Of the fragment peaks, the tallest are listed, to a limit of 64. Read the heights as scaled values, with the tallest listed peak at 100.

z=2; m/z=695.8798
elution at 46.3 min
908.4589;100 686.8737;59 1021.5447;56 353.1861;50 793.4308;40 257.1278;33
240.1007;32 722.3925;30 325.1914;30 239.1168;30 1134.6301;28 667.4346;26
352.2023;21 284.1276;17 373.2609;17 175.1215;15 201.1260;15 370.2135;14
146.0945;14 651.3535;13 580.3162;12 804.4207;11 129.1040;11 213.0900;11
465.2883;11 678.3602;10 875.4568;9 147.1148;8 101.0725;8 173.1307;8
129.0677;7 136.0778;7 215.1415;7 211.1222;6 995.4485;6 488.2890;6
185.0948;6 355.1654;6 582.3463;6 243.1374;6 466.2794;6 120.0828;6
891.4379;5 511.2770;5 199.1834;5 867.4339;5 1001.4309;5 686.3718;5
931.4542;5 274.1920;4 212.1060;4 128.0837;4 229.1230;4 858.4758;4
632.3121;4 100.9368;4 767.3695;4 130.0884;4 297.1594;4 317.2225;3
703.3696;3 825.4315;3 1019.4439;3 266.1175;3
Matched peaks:
908.4589 → y8+
686.8737 → p-H2O++
1021.5447 → y9+
353.1861 → b3-NH3+
793.4308 → y7+
257.1278 → b2+
240.1007 → b2-NH3+
722.3925 → y6+
239.1168 → b2-H2O+
1134.6301 → y10+
352.2023 → b3-H2O+
373.2609 → y3+
175.1215 → y1+
201.1260 → LN[+0.9840]-CO internal
370.2135 → b3+
651.3535 → y5+
580.3162 → b5-H2O+
465.2883 → b4-H2O+
101.0725 → a1+
136.0778 → imm Y
488.2890 → y4+
891.4379 → y8-NH3+
511.2770 → y9++
274.1920 → y2+
229.1230 → LN[+0.9840] internal
Candidate: QQILN[+0.9840]AAYDVVR
How sure: confident, 99%
Modifications: deamidation on N5
Calculated monoisotopic mass: 1389.7252 Da
Intensity explained: 68%
Backbone bonds with an ion: 10 of 11
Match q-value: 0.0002
From protein: TetR/AcrR family transcriptional regulator (RAK27_08255, A0AAW9JSY9)
Location: 10-21
Residues the ladder does not order: none

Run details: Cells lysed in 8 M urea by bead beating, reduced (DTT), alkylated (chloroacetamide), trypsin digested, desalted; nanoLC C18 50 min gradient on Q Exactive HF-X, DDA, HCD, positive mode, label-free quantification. Conditions of this sample: material: bacterial cells; medium: meat simulation medium; time: exponential growth phase. Protein digestion was performed with trypsin. Setup: Q Exactive HF-X, HCD.